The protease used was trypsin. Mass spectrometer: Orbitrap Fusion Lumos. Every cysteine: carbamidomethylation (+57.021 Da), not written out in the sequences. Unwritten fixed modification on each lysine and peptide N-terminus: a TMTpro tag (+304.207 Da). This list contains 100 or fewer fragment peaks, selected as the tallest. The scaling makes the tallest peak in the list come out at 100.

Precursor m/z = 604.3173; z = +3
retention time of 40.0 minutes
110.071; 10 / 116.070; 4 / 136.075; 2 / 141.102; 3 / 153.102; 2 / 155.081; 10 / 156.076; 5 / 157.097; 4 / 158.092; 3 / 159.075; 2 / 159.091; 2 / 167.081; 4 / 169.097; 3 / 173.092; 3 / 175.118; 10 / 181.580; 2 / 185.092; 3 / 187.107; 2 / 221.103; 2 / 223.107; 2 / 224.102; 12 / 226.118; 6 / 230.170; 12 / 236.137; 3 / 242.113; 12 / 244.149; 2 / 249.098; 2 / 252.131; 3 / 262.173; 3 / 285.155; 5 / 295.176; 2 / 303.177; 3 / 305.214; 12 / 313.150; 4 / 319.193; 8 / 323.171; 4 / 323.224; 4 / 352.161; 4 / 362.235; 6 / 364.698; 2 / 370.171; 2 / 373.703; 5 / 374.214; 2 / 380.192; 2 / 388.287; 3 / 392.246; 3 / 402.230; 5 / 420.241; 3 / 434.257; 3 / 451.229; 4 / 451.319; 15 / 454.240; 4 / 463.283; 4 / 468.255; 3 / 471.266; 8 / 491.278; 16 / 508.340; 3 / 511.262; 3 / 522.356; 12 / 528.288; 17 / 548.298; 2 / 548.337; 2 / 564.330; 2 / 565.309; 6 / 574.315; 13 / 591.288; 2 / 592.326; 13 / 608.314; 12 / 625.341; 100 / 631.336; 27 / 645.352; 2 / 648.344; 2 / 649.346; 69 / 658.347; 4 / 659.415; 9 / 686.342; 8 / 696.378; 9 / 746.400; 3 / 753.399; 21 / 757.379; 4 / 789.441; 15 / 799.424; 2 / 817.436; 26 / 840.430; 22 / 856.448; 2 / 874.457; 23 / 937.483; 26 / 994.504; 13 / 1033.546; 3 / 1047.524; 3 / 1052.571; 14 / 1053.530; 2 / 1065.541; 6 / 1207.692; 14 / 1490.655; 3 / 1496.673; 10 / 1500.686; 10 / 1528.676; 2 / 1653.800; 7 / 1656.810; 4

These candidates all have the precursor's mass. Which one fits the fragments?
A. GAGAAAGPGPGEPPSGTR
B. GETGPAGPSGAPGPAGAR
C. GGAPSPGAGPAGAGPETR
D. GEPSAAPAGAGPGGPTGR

(B)

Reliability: 99%
Explained peaks: 141.102 int. PA-28 | 155.081 int. GP | 157.097 int. PS-28 | 158.092 y1-17 | 159.075 int. TG | 167.081 int. PS-18 | 169.097 int. PA | 175.118 y1 | 185.092 int. PS | 224.102 int. GPS-18 | 226.118 int. GPA | 236.137 y5^2+ | 242.113 int. GPS | 252.131 int. PGP | 303.177 y3 | 305.214 intact tag | 313.150 int. AGPS | 323.171 int. PAGP | 362.235 b1 | 374.214 y4 | 380.192 int. PGPAG | 451.229 int. PGPAGA | 454.240 y5-17 | 463.283 a2 | 471.266 y5 | 491.278 b2 | 511.262 y6-17 | 528.288 y6 | 564.330 a3 | 574.315 b3-18 | 592.326 b3 | 608.314 y7-17 | 625.341 y7 | 631.336 b4-18 | 649.346 b4 | 696.378 y8 | 746.400 b5 | 753.399 y9 | 789.441 a6 | 799.424 b6-18 | 817.436 b6 | 840.430 y10 | 856.448 b7-18 | 874.457 b7 | 937.483 y11 | 994.504 y12 | 1047.524 y13-18 | 1065.541 y13